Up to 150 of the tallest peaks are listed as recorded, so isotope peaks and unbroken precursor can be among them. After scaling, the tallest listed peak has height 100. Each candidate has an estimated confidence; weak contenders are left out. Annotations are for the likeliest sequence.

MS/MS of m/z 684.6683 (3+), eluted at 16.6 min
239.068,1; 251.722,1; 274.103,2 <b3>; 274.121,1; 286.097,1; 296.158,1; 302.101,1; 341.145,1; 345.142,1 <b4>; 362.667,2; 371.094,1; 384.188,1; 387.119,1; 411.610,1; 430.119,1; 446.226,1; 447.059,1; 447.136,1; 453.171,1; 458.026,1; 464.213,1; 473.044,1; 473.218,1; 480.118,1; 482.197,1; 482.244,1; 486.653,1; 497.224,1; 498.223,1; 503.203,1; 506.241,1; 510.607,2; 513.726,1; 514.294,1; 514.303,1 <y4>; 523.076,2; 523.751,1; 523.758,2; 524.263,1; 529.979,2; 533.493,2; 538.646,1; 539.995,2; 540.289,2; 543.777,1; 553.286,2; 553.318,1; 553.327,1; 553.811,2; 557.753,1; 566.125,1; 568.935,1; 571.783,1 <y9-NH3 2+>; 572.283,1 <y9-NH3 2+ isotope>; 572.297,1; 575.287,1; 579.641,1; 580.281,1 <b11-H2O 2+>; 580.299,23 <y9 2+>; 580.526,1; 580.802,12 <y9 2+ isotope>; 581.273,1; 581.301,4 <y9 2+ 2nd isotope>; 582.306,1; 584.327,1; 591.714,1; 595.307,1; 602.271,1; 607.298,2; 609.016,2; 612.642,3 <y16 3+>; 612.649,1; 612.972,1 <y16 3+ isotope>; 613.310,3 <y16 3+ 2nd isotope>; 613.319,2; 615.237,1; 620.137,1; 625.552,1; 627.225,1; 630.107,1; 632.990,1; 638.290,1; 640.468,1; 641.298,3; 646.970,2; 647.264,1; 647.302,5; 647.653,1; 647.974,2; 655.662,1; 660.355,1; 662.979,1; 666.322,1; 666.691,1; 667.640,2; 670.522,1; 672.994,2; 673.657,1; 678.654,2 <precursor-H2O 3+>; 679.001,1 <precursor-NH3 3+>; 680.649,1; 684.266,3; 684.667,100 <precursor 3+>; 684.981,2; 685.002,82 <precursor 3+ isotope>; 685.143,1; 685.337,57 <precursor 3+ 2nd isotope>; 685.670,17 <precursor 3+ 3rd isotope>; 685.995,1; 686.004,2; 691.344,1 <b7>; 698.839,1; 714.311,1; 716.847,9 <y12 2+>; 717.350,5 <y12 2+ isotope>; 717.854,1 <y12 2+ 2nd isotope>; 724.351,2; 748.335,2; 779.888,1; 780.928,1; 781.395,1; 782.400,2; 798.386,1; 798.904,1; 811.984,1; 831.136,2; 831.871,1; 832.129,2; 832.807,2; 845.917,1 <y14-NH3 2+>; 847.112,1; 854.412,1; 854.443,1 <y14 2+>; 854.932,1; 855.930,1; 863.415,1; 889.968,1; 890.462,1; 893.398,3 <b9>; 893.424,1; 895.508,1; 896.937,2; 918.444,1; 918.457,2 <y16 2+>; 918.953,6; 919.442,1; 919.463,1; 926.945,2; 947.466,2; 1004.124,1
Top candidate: SEGAFKASDQREMTPERL [90%]
Monoisotopic mass: 2050.9742 Da
Precursor error: +4.3 ppm
Explained intensity: 66%
Bonds covered: 7 of 17
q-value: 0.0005

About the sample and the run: The sample comes from Mus musculus. Recorded for this sample: material: plasma; extract: endogenous peptide extract. Keep in mind that nobody digested this sample with a protease before measuring it. Instrument of acquisition: timsTOF HT.